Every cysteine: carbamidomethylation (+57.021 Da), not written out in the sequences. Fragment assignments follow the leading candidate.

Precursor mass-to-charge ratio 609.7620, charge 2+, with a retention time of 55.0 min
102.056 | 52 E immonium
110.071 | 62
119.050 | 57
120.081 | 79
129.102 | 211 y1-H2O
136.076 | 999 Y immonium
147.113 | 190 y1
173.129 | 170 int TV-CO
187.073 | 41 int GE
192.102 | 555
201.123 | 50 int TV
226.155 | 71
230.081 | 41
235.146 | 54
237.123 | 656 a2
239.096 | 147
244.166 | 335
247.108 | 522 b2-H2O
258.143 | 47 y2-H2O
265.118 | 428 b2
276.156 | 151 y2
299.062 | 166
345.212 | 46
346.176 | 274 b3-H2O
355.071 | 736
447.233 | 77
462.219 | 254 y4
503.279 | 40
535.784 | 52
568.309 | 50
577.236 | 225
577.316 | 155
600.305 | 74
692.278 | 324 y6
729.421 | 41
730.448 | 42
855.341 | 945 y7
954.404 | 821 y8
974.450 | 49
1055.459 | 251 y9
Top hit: YTVYDDGEEK, almost certain
Modified residues: none
Molecular formula: C53H75N11O22
Share of listed intensity explained: 67%
Protein: Vitronectin (VTN, P04004)
Residues: 75-84
Species: Homo sapiens
Measured neutral mass: 1217.509 Da

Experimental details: The material is from Homo sapiens. Conditions of this sample: method: Q Exactive, LC-MS/MS. Fragmentation mode: HCD.